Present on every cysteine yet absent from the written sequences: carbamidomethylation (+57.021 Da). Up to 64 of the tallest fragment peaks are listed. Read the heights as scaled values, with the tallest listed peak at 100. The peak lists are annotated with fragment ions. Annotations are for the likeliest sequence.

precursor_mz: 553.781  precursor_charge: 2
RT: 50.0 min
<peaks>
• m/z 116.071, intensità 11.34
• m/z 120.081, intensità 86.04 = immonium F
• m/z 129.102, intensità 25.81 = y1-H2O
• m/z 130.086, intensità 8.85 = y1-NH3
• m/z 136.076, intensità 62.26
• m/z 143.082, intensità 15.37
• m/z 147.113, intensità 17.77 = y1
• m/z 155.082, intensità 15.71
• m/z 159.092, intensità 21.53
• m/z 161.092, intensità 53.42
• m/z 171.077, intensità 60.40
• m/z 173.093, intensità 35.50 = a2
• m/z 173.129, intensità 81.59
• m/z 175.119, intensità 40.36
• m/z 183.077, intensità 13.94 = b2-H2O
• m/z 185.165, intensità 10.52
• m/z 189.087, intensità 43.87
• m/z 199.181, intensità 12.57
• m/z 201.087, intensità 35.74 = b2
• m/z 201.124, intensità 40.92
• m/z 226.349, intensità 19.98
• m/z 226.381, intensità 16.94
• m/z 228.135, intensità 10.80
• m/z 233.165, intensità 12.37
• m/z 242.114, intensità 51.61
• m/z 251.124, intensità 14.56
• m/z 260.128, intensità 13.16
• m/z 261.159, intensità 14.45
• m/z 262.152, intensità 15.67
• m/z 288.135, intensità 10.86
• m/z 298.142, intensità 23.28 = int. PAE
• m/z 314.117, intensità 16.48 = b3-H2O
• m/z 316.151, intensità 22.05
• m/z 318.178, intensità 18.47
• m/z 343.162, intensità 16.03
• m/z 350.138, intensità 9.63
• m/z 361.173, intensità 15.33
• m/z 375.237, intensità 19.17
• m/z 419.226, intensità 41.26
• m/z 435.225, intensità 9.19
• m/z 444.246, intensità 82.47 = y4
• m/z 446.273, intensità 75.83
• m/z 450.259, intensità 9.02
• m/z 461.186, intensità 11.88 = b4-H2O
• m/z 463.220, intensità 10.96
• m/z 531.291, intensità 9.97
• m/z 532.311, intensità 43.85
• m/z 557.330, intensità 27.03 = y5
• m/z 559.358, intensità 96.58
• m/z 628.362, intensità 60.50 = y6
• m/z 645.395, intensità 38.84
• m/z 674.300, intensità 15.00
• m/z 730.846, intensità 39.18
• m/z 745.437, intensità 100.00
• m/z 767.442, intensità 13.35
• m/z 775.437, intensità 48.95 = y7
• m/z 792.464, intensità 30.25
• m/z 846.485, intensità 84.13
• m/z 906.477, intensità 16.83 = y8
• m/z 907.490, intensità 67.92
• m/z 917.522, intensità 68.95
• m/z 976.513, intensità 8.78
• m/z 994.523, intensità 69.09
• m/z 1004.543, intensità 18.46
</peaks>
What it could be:
  EAMFALPAEK, probability 99%
Formula: C50H79N11O15S; Calculated monoisotopic mass: 1105.5478 Da; Share of listed intensity explained: 24%; Backbone bonds with an ion: 6 of 9; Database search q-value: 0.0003
Likely also present: LSDFLITGGGK, charge 2, m/z 554.31; its peaks: 201.12 = b2, 261.16 = y3, 316.15 = b3, 318.18 = y4, 419.23 = y5, 463.22 = b4, 532.31 = y6, 645.40 = y7, 792.46 = y8, 907.49 = y9, 994.52 = y10

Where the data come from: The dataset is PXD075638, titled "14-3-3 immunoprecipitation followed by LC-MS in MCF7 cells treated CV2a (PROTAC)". Origin (species): Homo sapiens. Conditions of this sample: strain: MCF7; material: cells; extract: pan-14-3-3 immunoprecipitation. The protease here was trypsin. The instrument in this experiment was Orbitrap Exploris 480; ions were fragmented by HCD.